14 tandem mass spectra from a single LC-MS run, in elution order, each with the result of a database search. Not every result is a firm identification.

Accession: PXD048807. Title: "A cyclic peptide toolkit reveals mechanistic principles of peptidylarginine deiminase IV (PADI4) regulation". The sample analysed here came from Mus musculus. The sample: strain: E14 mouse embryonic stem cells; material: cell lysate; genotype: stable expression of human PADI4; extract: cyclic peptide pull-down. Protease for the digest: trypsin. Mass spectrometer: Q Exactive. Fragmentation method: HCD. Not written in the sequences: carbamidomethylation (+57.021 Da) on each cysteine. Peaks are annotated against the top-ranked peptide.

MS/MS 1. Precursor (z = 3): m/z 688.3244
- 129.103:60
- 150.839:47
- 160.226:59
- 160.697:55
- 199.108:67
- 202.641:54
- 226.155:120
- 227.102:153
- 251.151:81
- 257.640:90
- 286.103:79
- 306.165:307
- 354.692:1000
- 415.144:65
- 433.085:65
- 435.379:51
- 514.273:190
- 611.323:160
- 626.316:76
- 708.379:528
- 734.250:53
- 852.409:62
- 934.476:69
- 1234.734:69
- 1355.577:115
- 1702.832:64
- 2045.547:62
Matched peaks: 514.27 y5; 257.64 y5++; 611.32 y6 +P; 306.17 y6++; 708.38 y7 +P; 354.69 y7++; 934.48 y9 +PE; 286.10 b3-H2O; 415.14 b4-H2O; 199.11 int(PE-CO); 226.16 int(PK); 227.10 int(PE); 626.32 int(PKPESS)
Candidate: DSTEAPKPESSPEPPPGQGR
Estimated confidence: low
Observed mass: 2061.951 Da

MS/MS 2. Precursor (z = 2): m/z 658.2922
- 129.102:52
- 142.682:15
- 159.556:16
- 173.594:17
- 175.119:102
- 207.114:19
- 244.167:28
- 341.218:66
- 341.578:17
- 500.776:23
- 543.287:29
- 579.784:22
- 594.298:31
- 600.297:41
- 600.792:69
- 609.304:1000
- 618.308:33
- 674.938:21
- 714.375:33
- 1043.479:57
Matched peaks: -
Candidate: none found
Observed mass: 1314.570 Da

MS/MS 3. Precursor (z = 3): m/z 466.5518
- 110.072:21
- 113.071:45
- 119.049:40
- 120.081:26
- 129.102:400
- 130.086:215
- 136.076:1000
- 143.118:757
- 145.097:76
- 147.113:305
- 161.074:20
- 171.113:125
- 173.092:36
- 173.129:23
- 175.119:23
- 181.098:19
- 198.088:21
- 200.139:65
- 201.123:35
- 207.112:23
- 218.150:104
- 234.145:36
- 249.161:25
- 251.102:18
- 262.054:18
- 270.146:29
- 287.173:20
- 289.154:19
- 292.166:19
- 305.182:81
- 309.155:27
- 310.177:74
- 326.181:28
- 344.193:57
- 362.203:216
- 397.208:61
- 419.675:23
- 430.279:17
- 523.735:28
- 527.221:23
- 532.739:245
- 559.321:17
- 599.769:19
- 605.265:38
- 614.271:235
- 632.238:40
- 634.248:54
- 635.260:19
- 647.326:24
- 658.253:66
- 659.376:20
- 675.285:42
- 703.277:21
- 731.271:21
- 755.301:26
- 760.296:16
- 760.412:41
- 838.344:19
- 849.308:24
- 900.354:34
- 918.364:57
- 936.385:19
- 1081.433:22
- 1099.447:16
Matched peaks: -
Candidate: unknown
Observed mass: 1396.634 Da

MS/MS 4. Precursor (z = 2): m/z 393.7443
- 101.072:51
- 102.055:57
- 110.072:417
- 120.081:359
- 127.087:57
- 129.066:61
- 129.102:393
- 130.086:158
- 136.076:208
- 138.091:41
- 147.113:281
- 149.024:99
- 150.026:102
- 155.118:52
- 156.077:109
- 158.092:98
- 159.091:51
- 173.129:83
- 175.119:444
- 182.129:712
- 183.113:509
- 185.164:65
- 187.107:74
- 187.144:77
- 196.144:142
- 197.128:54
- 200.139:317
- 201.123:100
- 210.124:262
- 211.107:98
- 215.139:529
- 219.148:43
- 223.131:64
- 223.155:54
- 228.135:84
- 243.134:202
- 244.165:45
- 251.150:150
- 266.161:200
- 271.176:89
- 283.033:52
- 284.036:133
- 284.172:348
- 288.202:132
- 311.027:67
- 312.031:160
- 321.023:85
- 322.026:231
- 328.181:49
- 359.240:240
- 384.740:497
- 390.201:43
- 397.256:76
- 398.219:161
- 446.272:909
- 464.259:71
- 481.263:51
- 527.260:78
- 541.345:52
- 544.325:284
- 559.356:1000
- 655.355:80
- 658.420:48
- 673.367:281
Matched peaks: 175.12 y1 +R; 288.20 y2 +L; 359.24 y3 +A; 446.27 y4 +S; 559.36 y5 +L; 658.42 y6 +V; 228.14 b2 +QV; 158.09 y1-NH3; 271.18 y2-NH3; 541.35 y5-H2O; 210.12 b2-H2O; 211.11 b2-NH3; 101.07 a1; 200.14 a2; 384.74 precursor-H2O++
Candidate: QVLSALR
Estimated confidence: very high
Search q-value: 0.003
Observed mass: 785.474 Da

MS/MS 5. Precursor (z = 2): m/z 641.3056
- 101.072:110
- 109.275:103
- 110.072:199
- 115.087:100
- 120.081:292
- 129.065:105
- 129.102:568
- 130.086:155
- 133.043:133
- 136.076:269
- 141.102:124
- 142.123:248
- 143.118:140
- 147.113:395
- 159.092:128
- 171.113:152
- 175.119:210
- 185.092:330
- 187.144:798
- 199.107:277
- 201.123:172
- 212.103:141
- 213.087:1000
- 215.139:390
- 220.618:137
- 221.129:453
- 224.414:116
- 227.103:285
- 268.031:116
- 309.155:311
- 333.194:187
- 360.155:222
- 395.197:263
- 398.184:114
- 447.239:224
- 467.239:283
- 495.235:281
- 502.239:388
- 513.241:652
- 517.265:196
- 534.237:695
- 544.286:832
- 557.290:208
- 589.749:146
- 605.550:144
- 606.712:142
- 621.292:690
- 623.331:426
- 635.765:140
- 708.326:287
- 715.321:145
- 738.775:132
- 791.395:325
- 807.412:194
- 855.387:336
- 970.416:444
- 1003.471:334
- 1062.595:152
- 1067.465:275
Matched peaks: 147.11 y1 +K; 395.20 y3 +TM[Oxidation]; 621.29 y5 +PE; 708.33 y6 +S; 855.39 y7 +F; 970.42 y8 +D; 1067.47 y9 +P; 534.24 y9++; 215.14 b2 +IT; 129.10 y1-H2O; 130.09 y1-NH3; 557.29 y5-CH4SO; 791.40 y7-CH4SO; 1003.47 y9-CH4SO; 502.24 y9-CH4SO++; 187.14 a2; 360.16 int(PDF); 120.08 imm. F
Candidate: ITPDFSPETM[Oxidation]K
Estimated confidence: very high
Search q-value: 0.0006
Observed mass: 1280.597 Da

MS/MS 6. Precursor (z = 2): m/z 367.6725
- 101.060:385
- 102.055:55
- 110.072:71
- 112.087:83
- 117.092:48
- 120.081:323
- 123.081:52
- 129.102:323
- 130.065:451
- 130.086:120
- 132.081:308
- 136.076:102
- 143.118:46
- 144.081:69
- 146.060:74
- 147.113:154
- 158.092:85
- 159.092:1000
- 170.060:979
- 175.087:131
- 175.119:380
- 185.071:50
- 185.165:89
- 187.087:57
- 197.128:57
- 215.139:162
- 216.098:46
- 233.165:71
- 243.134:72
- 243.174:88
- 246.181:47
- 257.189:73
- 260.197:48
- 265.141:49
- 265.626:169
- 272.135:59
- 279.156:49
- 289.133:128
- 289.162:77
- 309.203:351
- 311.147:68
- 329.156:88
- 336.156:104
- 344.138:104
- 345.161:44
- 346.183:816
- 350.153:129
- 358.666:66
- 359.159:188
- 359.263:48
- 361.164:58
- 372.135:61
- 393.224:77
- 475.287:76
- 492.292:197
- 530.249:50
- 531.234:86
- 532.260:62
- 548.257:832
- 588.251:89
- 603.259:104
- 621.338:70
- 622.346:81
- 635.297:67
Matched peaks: -
Candidate: no reliable match
Observed mass: 733.330 Da

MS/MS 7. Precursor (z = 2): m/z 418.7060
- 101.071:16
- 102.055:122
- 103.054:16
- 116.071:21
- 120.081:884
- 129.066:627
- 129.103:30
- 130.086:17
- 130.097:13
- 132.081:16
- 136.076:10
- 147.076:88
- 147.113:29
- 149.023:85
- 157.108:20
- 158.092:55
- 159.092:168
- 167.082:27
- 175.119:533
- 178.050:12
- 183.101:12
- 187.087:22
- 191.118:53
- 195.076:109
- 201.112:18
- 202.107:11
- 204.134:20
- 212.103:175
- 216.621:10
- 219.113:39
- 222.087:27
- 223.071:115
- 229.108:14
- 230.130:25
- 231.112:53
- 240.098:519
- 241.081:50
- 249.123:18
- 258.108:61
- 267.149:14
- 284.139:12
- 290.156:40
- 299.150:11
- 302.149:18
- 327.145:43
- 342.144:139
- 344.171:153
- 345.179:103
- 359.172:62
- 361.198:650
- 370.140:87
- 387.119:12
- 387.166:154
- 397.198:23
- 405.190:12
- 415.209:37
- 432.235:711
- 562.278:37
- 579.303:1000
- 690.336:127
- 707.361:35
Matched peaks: -
Candidate: none found
Observed mass: 835.397 Da

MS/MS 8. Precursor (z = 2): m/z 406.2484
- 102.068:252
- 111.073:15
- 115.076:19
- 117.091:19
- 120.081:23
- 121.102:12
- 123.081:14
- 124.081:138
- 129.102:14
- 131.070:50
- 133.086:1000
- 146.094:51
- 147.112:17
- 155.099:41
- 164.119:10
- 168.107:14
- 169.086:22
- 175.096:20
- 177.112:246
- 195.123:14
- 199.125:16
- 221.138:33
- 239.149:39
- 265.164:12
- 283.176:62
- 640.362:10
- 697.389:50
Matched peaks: 265.16 y4++; 283.18 b3 +KGP
Candidate: KGPTRPR
Estimated confidence: low
Observed mass: 810.482 Da

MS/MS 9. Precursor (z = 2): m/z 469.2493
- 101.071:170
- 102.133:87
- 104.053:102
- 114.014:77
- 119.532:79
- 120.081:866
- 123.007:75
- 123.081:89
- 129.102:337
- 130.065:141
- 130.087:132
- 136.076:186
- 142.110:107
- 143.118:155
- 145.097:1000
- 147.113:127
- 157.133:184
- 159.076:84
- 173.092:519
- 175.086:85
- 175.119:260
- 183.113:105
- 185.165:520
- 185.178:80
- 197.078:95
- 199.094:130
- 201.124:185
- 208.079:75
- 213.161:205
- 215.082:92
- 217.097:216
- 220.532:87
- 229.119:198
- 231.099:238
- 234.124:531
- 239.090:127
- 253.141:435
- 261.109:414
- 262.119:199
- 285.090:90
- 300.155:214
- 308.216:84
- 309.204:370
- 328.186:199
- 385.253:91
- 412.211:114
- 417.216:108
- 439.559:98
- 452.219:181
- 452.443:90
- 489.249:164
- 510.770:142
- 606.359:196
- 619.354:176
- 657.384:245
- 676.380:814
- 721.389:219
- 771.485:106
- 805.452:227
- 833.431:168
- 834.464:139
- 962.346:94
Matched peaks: -
Candidate: none found
Observed mass: 936.484 Da

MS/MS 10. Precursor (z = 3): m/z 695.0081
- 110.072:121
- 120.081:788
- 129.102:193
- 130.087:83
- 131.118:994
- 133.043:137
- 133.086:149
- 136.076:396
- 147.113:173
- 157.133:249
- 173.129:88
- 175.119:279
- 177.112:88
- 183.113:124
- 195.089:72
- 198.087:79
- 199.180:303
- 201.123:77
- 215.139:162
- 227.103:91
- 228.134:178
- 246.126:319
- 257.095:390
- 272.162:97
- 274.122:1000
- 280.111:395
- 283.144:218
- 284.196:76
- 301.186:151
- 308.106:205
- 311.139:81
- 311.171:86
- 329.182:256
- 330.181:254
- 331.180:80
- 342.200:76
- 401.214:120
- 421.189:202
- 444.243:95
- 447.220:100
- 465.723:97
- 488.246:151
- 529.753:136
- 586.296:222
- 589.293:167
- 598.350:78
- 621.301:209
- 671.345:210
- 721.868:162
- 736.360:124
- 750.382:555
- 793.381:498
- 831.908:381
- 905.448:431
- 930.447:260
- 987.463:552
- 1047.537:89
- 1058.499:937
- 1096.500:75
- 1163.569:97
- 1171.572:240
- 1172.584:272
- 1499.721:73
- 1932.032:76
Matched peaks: 175.12 y1 +R; 401.21 y3 +PE; 488.25 y4 +S; 589.29 y5 +T; 736.36 y6 +F; 793.38 y7 +G; 930.45 y8 +H; 465.72 y8++; 987.46 y9 +G; 1058.50 y10 +A; 529.75 y10++; 586.30 y11++ +I; 671.35 y13++ +GL; 721.87 y14++ +T; 750.38 y15++ +G; 831.91 y16++ +Y; 905.45 y17++ +F; 274.12 b2 +LC; 421.19 b3 +F; 246.13 a2; 195.09 int(GH); 227.10 int(PE); 272.16 int(TGL); 280.11 int(CF-CO); 283.14 int(FY-CO); 284.20 int(GLI); 308.11 int(CF); 311.14 int(FY); 329.18 int(GTGL); 110.07 imm. H; 120.08 imm. F; 133.04 imm. C(cam); 136.08 imm. Y
Candidate: LCFYGTGLIAGHGFTSPER
Estimated confidence: very high
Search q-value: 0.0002
Observed mass: 2082.002 Da

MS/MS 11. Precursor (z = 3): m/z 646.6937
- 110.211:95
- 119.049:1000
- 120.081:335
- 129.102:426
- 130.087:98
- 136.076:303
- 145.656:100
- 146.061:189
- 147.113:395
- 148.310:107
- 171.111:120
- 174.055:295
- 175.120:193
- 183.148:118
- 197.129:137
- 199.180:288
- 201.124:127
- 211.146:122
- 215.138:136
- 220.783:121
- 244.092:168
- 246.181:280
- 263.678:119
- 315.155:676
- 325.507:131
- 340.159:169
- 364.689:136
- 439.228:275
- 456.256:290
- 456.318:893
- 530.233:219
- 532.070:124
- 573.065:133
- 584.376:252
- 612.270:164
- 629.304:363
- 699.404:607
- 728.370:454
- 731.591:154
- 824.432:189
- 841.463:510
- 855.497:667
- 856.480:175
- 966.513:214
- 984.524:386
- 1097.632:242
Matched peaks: -
Candidate: not identified
Observed mass: 1937.059 Da

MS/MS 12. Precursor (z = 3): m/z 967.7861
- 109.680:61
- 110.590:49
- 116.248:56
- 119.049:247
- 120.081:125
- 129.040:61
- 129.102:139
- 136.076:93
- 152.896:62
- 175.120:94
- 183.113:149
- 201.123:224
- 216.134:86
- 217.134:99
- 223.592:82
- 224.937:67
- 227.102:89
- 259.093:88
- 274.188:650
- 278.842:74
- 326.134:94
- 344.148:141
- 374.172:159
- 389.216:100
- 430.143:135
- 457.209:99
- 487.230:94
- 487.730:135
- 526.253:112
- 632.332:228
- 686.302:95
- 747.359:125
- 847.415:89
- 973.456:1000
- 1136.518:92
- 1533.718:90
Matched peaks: 175.12 y1 +R; 274.19 y2 +V; 389.22 y3 +D; 632.33 y6 +SGV; 747.36 y7 +D; 973.46 y9 +PE; 487.23 y9++; 1136.52 y10 +Y; 344.15 b3 +EVD; 326.13 b3-H2O; 526.25 b5-H2O; 1533.72 b14-NH3; 201.12 a2; 216.13 int(SK); 227.10 int(PE); 374.17 int(PFE); 120.08 imm. F; 136.08 imm. Y
Candidate: EVDISKPGFGFPFETNYPEDSGVDVR
Estimated confidence: high
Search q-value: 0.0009
Observed mass: 2900.336 Da

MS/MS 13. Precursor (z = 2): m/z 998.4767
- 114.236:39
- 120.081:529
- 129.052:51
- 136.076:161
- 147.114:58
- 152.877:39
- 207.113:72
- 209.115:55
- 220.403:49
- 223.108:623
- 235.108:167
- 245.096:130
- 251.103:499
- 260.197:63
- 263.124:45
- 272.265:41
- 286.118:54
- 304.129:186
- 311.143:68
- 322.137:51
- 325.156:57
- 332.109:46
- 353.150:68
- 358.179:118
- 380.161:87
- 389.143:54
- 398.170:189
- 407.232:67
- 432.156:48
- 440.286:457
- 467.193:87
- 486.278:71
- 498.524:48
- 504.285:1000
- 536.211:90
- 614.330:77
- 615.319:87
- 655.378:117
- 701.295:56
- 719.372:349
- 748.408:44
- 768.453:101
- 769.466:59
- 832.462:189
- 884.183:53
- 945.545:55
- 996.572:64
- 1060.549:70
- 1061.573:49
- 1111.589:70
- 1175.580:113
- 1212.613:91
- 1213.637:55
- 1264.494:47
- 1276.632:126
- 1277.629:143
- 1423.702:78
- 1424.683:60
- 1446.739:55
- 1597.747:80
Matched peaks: -
Candidate: no confident match
Observed mass: 1994.939 Da

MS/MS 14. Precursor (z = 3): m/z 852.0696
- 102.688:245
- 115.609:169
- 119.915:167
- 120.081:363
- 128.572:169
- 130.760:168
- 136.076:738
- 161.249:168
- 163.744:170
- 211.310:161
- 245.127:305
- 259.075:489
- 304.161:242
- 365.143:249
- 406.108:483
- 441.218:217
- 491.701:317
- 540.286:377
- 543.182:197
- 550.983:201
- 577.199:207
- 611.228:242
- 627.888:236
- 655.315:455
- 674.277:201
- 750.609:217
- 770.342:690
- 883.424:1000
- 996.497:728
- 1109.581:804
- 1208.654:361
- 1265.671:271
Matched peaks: 304.16 y2 +ER; 441.22 y3 +H; 540.29 y4 +V; 655.32 y5 +D; 770.34 y6 +D; 883.42 y7 +L; 996.50 y8 +I; 1109.58 y9 +I; 1208.65 y10 +V; 1265.67 y11 +G; 259.08 b2-H2O; 406.11 b3-H2O; 245.13 int(PF); 365.14 int(GSYG); 120.08 imm. F; 136.08 imm. Y
Candidate: EM[Oxidation]M[Oxidation]SNPFLGSYGVIILDDVHER
Estimated confidence: high
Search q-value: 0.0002
Observed mass: 2553.187 Da